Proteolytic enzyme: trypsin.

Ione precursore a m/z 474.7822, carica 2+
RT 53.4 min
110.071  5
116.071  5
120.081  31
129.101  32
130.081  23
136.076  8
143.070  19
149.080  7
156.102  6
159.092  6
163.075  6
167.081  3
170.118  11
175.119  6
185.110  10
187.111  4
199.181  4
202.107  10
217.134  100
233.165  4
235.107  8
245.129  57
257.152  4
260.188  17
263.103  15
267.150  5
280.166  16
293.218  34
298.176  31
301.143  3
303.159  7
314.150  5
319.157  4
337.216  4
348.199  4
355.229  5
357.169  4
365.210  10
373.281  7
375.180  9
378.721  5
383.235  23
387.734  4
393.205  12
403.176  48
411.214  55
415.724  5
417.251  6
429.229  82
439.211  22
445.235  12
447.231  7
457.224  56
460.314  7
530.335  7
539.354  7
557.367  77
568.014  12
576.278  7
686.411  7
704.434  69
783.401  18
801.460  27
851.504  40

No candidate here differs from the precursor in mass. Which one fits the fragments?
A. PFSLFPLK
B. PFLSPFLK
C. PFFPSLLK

Candidate C. For the b and y ions, the match counts are 3 for A, 3 for B and 7 for C.

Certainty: almost certain, 99%
Annotated peaks:
120.081 → F immonium
129.101 → y1-H2O
217.134 → a2
245.129 → b2
280.166 → int. PSL-H2O
298.176 → int. PSL
373.281 → y3
417.251 → y7-H2O^2
460.314 → y4
539.354 → y5-H2O
557.367 → y5
576.278 → b5
704.434 → y6
851.504 → y7